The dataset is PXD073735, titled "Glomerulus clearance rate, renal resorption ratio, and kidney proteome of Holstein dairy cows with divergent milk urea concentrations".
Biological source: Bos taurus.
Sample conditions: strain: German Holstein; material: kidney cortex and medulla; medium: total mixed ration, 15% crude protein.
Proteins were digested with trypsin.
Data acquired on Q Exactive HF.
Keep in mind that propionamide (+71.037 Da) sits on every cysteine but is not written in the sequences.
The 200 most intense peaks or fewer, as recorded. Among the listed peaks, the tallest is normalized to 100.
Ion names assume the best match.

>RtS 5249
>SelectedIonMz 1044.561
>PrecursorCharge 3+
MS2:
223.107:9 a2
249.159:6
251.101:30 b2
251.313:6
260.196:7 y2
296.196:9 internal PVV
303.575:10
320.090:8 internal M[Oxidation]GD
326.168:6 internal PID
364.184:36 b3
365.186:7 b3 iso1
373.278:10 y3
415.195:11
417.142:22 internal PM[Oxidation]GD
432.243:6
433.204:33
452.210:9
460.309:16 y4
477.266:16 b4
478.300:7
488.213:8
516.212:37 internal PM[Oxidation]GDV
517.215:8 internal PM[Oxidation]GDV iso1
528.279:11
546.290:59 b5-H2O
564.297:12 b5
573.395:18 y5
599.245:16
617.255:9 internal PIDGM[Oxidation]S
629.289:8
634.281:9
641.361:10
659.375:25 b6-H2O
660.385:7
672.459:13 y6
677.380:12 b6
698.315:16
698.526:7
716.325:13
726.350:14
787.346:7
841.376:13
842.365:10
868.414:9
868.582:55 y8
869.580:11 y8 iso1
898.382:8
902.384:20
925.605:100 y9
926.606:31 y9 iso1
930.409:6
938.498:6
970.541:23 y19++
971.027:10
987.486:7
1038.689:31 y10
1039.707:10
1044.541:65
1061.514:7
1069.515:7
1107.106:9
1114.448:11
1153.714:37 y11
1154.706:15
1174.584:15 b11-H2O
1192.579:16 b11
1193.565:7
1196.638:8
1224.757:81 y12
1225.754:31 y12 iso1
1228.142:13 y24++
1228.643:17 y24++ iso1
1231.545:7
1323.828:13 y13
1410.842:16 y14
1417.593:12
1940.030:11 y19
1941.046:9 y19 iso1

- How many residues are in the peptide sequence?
  Length: 30 residues.

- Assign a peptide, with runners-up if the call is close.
  SYLLSLPM[Oxidation]GDVPIDGM[Oxidation]SVADLGPVVLSLLK (confidence 99%)

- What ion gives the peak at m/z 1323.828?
  The annotation at m/z 1323.828 is y13, which stands for the last 13 residues (VADLGPVVLSLLK), charge 1+.

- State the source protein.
  NmrA-like family domain-containing protein 1 (NMRAL1, Q0VCN1), residues 173 to 202.

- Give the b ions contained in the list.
  b2, b3, b4, b5, b6 and b11.

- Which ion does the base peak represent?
  Peak m/z 925.605 -> y9: the last 9 residues (GPVVLSLLK), charge 1+.